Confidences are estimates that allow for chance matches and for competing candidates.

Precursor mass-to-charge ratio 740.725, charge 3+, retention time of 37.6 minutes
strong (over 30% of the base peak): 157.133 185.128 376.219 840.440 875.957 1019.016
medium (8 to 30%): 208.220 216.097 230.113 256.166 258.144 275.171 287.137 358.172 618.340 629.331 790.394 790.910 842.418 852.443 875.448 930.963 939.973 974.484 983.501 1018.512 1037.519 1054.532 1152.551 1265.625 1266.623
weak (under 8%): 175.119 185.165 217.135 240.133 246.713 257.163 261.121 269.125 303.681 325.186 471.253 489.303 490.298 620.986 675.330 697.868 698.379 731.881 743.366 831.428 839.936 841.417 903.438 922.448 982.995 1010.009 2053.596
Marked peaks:
275.171 y2 +QK
376.219 y3 +T
489.303 y4 +I
618.340 y5 +E
852.443 y7 +SF
1037.519 y9 +GQ
1152.551 y10 +N[Deamidated]
1265.625 y11 +L
790.394 y14^2 +GEK
839.936 y15^2 +V
875.448 y16^2 +A
982.995 y18^2 +SQ
1018.512 y19^2 +A
185.128 b2 +LA
256.166 b3 +A
471.253 b5 +SQ
698.379 b8 +AVG
258.144 y2-17
831.428 y15-17^2
930.963 y17-17^2
974.484 y18-17^2
1010.009 y19-17^2
325.186 b4-18
157.133 a2
216.097 internal SQ
230.113 internal TQ
358.172 internal AASQ
875.957 y16^2+i
1266.623 y11+i
What it could be:
1) LAASQAVGEKLN[Deamidated]GQSFEITQK 99%
Formula: C96H158N26O34
Share of listed intensity explained: 62%
Bond coverage: 14 of 20
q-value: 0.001
Protein match: Large ribosomal subunit protein bL9 (rplI, A0A125BZF9)
Residues: 62-82
Neutral mass: 2219.153 Da

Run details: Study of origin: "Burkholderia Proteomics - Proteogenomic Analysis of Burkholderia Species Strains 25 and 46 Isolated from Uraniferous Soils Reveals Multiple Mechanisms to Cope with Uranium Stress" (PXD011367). The sample material stems from Burkholderia sp. H5.7(2011). Sample details: strain: SRS-46; genome: SAMN08567954; material: cells; treatment: uranyl nitrate; dose: 1000 µM uranium; time: 1 day; medium: 4 M medium with 0.04% yeast extract. Proteins were cut into peptides with trypsin. Instrument of acquisition: Q Exactive.